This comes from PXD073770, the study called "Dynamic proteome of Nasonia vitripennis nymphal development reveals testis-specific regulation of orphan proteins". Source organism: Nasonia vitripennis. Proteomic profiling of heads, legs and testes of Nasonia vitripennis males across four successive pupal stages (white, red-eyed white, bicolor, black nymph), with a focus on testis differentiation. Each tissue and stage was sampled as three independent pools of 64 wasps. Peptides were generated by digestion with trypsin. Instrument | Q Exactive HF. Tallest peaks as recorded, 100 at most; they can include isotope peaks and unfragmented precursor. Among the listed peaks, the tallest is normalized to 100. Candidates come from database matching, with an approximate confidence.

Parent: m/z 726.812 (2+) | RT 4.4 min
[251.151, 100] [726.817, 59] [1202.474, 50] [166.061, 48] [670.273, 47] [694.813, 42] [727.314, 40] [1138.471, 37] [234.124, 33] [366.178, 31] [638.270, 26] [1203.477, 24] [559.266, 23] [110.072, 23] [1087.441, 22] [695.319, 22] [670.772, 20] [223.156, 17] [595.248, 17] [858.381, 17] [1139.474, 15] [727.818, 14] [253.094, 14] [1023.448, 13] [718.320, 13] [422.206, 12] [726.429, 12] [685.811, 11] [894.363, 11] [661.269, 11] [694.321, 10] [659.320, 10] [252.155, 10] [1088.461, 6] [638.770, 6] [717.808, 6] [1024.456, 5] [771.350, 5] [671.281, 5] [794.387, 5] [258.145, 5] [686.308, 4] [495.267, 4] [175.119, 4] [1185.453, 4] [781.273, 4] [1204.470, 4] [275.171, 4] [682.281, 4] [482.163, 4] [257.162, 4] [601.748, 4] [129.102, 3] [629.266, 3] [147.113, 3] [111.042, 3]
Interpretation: IHDGGDSPDHM(ox)QK [99%]
Mods: oxidation on M11
Cleavages seen: 9 of 12
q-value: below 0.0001
Measured neutral mass: 1451.609 Da
Residues the ladder does not order: G4-D6, P8-D9
Ions assigned: 251.15 b2 | 726.82 prec^2 | 1202.47 y11 | 670.27 y12^2 | 694.81 prec-CH4SO^2 | 727.31 prec^2 iso1 | 1138.47 y11-CH4SO | 366.18 b3 | 638.27 y12-CH4SO^2 | 1203.48 y11 iso1 | 559.27 y4 | 110.07 imm(H) | 1087.44 y10 | 695.32 prec-CH4SO^2 iso1 | 670.77 y12^2 iso1 | 223.16 a2 | 595.25 b6 | 858.38 y7 | 1139.47 y11-CH4SO iso1 | 727.82 prec^2 iso2 | 253.09 internal HD | 1023.45 y10-CH4SO | 422.21 y3 | 894.36 b9 | 661.27 y12-H2O^2 | 252.16 b2 iso1 | 638.77 y12-CH4SO^2 iso1 | 717.81 prec-H2O^2 | 1024.46 y10-CH4SO iso1 | 771.35 y6 | 258.15 y2-NH3 | 495.27 y4-CH4SO | 1185.45 y11-NH3 | 1204.47 y11 iso2 | 275.17 y2 | 682.28 b7 | 257.16 y2-H2O | 601.75 y11^2 | 129.10 y1-H2O | 147.11 y1